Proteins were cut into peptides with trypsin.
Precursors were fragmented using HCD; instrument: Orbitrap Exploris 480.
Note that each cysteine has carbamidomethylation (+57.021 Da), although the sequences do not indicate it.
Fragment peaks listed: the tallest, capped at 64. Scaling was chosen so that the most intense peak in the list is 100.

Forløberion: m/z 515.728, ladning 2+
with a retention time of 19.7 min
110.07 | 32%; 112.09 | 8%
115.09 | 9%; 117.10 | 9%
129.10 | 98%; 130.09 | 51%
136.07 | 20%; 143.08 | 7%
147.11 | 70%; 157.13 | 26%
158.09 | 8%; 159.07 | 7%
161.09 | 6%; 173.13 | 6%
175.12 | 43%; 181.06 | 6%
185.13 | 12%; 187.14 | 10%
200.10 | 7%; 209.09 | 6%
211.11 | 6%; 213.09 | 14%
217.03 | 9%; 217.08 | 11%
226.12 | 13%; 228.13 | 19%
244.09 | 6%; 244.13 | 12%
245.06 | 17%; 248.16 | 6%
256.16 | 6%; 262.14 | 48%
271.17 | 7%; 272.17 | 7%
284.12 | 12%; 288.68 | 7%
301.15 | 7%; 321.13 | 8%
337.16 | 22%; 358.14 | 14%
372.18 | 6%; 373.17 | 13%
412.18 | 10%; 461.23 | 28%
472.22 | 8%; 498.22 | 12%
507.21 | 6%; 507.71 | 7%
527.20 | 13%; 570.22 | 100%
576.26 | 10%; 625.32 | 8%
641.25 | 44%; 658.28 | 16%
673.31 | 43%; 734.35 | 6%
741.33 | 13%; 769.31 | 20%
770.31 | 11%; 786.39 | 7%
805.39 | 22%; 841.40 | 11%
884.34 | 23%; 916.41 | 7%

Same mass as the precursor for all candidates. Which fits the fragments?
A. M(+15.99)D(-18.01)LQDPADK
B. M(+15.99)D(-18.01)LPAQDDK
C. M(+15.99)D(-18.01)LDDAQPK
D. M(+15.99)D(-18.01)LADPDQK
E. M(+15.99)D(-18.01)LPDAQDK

M(+15.99)D(-18.01)LPDAQDK, option E. Totals of matched b and y ions: 9 for A, 10 for B, 7 for C, 9 for D and 13 for E.

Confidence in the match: 0.90
Fragment annotation: y1-H2O = 129.10, y1-NH3 = 130.09, y1 = 147.11, b2-CH4SO = 181.06, int AQ = 200.10, int D(-18.01)L = 211.11, int PD = 213.09, int QD = 244.09, y2-H2O = 244.13, b2 = 245.06, y2 = 262.14, int PDA = 284.12, y6²⁺ = 337.16, b3 = 358.14, y3-H2O = 372.18, y3-NH3 = 373.17, int PDAQ = 412.18, y4 = 461.23, p-NH3²⁺ = 507.21, p-NH3²⁺ 13C = 507.71, int PDAQD = 527.20, b5 = 570.22, y5 = 576.26, b6 = 641.25, y6 = 673.31, b7 = 769.31, y7 = 786.39, b8 = 884.34